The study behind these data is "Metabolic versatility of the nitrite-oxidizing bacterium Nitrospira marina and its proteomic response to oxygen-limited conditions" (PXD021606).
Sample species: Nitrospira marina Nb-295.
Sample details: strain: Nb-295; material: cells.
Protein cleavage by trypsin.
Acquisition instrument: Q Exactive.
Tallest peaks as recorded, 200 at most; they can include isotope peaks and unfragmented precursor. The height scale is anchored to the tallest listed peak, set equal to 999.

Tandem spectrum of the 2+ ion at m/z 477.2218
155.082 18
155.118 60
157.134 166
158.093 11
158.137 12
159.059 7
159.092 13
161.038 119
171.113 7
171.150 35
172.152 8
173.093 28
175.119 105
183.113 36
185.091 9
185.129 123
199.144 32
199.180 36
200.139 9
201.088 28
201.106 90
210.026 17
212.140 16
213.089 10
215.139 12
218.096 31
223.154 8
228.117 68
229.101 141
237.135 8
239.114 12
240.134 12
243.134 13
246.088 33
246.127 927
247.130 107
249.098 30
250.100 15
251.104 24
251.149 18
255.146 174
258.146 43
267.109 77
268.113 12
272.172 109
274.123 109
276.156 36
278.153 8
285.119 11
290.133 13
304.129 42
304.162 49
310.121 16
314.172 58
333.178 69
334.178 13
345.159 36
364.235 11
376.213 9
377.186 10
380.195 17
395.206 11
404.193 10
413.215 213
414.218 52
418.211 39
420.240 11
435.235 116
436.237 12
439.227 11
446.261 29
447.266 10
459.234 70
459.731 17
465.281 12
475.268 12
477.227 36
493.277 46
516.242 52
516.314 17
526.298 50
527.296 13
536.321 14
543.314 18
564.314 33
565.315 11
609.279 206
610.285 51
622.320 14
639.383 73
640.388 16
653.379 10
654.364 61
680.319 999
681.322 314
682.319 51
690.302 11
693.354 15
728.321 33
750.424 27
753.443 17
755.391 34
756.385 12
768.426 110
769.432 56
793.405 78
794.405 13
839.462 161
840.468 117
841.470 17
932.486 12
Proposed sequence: C[Carbamidomethyl]IAC[Propionamide]YPR, probability 0.90
Formula: C40H64N12O11S2
Theoretical neutral mass: 952.4259 Da
Error: +3.3 ppm
Backbone bonds with an ion: 6 of 6
Residues whose order the peaks leave open: none
Peaks accounted for: 175.119 (y1), 272.172 (y2), 435.235 (y3), 609.279 (y4), 680.319 (y5), 793.405 (y6), 274.123 (b2), 345.159 (b3), 158.093 (y1-17), 255.146 (y2-17), 418.211 (y3-17), 246.127 (a2), 157.134 (internal-IA-28), 185.129 (internal-IA), 158.137 (internal-IA-28 13C), 247.130 (a2 13C), 436.237 (y3 13C), 610.285 (y4 13C), 681.322 (y5 13C), 794.405 (y6 13C)